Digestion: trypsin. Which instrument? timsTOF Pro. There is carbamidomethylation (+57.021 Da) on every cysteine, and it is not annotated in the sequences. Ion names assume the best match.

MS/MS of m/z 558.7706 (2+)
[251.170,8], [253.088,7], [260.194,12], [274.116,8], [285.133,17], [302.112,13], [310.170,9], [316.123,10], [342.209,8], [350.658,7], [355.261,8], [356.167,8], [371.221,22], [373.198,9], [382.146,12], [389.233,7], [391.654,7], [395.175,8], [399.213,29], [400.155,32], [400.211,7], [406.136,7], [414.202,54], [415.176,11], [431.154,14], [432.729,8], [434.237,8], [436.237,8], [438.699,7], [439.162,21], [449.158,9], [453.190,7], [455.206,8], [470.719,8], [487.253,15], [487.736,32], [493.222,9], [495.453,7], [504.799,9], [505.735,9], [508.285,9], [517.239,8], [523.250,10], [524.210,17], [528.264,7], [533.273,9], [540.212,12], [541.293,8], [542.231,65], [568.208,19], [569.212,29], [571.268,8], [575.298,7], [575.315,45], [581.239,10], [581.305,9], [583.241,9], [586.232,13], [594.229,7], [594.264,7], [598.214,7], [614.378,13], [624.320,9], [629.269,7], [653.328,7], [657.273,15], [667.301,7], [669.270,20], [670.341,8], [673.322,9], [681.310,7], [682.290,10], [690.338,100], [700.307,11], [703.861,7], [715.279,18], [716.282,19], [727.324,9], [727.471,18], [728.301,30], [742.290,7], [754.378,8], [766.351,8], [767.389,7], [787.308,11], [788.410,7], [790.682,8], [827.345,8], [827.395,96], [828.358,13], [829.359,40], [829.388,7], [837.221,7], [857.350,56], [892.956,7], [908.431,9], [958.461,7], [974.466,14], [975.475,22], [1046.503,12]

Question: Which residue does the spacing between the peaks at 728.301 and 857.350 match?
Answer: The interval measures 129.049 and matches glutamate (E), residue mass 129.043.

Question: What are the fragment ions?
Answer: 260.194: y2 +LK, 389.233: y3 +E, 575.315: y4 +W, 690.338: y5 +D, 827.395: y6 +H, 414.202: y6²⁺, 974.466: y7 +F, 487.736: y7²⁺, 523.250: y8²⁺ +A, 542.231: b5, 728.301: b6 +W, 857.350: b7 +E, 371.221: y3-H2O, 829.359: a7, 356.167: AFH internal, 400.155: FHD internal, 431.154: DWE internal, 568.208: HDWE internal, 586.232: FHDW internal

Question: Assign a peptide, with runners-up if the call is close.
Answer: AAFHDWELK 99%